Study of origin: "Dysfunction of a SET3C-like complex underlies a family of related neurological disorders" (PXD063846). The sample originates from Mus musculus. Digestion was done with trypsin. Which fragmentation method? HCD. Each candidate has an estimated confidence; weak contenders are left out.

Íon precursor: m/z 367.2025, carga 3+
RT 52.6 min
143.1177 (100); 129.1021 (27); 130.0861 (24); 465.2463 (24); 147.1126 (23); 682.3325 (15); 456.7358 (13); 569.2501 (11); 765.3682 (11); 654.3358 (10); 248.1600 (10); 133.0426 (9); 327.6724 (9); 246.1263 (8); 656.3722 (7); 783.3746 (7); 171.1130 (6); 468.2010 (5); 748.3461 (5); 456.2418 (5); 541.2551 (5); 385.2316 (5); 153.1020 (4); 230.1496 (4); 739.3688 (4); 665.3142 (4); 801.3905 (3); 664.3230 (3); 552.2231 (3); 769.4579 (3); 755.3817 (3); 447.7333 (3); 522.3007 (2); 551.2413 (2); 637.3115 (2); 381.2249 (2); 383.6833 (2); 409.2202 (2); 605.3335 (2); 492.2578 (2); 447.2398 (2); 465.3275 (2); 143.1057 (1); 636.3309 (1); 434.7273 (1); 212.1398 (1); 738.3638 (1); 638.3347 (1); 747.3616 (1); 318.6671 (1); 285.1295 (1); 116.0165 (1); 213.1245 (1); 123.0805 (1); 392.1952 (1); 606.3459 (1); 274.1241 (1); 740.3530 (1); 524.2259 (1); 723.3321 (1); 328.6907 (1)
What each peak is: 129.1021 is y1-H2O | 130.0861 is y1-NH3 | 133.0426 is immonium C(cam) | 143.1177 is a2 | 147.1126 is y1 | 153.1020 is b2-H2O | 171.1130 is b2 | 230.1496 is y2-H2O | 246.1263 is int IC[+57.0215]-CO | 248.1600 is y2 | 274.1241 is int IC[+57.0215] | 328.6907 is y5²⁺ | 385.2316 is y6²⁺ | 409.2202 is int IH[+57.0215]T | 456.2418 is y7-H2O²⁺ | 456.7358 is y7-NH3²⁺ | 465.2463 is y7²⁺ | 468.2010 is int C[+57.0215]IH[+57.0215] | 522.3007 is int IH[+57.0215]TL | 569.2501 is int C[+57.0215]IH[+57.0215]T | 656.3722 is y5 | 769.4579 is y6
Peptide call: GIC[+57.0215]IH[+57.0215]TLTK
Confidence: 0.65
Other candidates: something unlisted [0.35]